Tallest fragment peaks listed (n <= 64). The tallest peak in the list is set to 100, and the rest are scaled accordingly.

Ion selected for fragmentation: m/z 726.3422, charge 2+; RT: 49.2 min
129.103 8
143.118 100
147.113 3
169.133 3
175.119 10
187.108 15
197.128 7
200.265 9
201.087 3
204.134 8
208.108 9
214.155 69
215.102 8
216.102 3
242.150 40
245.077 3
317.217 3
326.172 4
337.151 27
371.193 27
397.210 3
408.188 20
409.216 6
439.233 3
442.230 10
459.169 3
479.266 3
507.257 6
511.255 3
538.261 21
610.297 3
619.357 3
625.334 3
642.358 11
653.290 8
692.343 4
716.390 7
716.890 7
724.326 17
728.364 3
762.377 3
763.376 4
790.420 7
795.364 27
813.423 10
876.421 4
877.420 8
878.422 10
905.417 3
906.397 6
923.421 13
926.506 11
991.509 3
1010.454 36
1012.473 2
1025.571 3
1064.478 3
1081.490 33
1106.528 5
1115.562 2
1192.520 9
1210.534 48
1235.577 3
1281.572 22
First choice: [+57.0215]-LAEASQAADESFR - 75%; else something else - 25%
Observed mass: 1450.670 Da
Fragment assignments:
143.118	a1
175.119	y1
201.087	int. AE
214.155	a2
242.150	b2
245.077	int. DE
371.193	b3
409.216	y3
442.230	b4
511.255	b5-H2O
538.261	y4
653.290	y5
724.326	y6
728.364	b7
795.364	y7
905.417	y8-H2O
906.397	y8-NH3
923.421	y8
1010.454	y9
1081.490	y10
1192.520	y11-H2O
1210.534	y11
1281.572	y12

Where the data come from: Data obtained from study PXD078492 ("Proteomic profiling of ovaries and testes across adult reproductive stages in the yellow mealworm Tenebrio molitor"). In terms of species, the sample is from Tenebrio molitor. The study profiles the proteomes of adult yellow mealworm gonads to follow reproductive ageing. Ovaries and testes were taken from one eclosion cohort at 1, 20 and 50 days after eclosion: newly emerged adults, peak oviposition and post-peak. Conditions of this sample: material: ovary; time: 1 days post-eclosion. Digestion protease: trypsin. MS instrument: Q Exactive HF | fragmentation: HCD.